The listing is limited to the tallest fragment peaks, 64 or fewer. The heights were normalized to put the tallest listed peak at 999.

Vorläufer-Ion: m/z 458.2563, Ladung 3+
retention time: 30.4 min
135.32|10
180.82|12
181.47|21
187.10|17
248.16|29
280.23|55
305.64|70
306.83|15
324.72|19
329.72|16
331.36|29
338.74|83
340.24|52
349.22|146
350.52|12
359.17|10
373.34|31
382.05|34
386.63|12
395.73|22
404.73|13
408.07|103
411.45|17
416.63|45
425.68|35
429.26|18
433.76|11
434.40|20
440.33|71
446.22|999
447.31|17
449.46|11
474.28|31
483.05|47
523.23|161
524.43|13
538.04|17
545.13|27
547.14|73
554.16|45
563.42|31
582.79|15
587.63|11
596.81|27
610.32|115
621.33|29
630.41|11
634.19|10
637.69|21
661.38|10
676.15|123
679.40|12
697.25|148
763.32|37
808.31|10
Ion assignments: 523.23 y4 | 697.25 y6 | 349.22 y6^2 | 676.15 b6 | 610.32 y5 | 408.07 y3 | 338.74 b6^2 | 305.64 y5^2 | 280.23 y2 | 763.32 b7 | 425.68 b8^2 | 382.05 b7^2 | 563.42 y10^2 | 248.16 b2 | 596.81 b11^2
Candidate: LK(+6)GELESSDQVR(+6)
Estimated probability: 0.99
Modified residues: a heavy SILAC label on K2 and a heavy SILAC label on R12
Theoretical neutral mass: 1371.7397 Da
Explained intensity: 39%
Bond coverage: 7 of 11
Neutral mass: 1371.747 Da
Order not fixed by the main ion series: L1-K2, G3-E6

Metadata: organism=Mus musculus. Recorded for this sample: strain: TtT/GF; material: cultured cells; silac mix: vehicle (light) and SB431542 TGFβ receptor I inhibitor (heavy); fraction: fraction 4. Digested with trypsin. Instrument of acquisition: LTQ Orbitrap. Fragment m/z values are accurate only to about 0.5.